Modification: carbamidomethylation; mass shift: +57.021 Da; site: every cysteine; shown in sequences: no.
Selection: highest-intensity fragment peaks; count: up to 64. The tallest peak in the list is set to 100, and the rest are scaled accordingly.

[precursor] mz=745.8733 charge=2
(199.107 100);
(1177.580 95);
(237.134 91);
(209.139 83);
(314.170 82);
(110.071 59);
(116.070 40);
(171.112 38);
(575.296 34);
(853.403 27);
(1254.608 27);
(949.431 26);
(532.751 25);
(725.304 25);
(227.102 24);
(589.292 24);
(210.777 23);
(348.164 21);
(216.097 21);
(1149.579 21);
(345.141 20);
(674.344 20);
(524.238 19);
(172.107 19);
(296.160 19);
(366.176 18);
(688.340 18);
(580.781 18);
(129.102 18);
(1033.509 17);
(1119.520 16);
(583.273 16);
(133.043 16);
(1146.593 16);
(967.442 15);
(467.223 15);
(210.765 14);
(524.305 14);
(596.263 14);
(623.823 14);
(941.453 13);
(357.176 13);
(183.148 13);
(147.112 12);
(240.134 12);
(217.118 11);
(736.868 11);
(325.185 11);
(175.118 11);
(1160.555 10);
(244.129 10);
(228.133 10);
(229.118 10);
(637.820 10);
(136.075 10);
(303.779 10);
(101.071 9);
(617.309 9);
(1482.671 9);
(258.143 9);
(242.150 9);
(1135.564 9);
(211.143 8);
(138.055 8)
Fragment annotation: 116.07 = y_1 +P; 217.12 = y_2 +T; 314.17 = y_3 +P; 524.31 = y_5 +PL; 1254.61 = y_11; 237.13 = b_2 +HV; 366.18 = b_3 +E; 467.22 = b_4 +T; 596.26 = b_5 +E; 725.30 = b_6 +E; 853.40 = b_7 +K; 967.44 = b_8 +N; 532.75 = b_9++ +P; 1177.58 = b_10 +L; 589.29 = b_10++; 637.82 = b_11++ +P; 688.34 = b_12++ +T; 199.11 = y_2-H2O; 296.16 = y_3-H2O; 348.16 = b_3-H2O; 949.43 = b_8-H2O; 524.24 = b_9-NH3++; 1160.56 = b_10-NH3; 580.78 = b_10-NH3++; 209.14 = a_2; 1149.58 = a_10; 736.87 = prec-H2O++; 183.15 = internal PL-CO; 211.14 = internal PL; 229.12 = internal VE; 240.13 = internal EK-H2O; 258.14 = internal EK; 325.19 = internal NPL; 110.07 = imm H
Likeliest peptide: HVETEEKNPLPTP (prob. 0.99)
Mods: none
Molecular formula: C65H103N17O23
Theoretical neutral mass: 1489.7413 Da
Mass error: -6.2 ppm
Protein match: Microtubule-associated protein futsch-like (LOC116298974, A0A6P8ICI1)
Position in protein: 174-186
Measured neutral mass: 1489.732 Da
Specificity: one end was not made by the enzyme
Residues whose order the peaks leave open: H1-V2

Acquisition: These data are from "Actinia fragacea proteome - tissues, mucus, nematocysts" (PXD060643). In terms of species, the sample is from Actinia fragacea. Experimental condition: extract: SDT buffer protein extract, trypsin digest. Cleaved with trypsin. MS/MS on Q Exactive HF, fragmentation by HCD.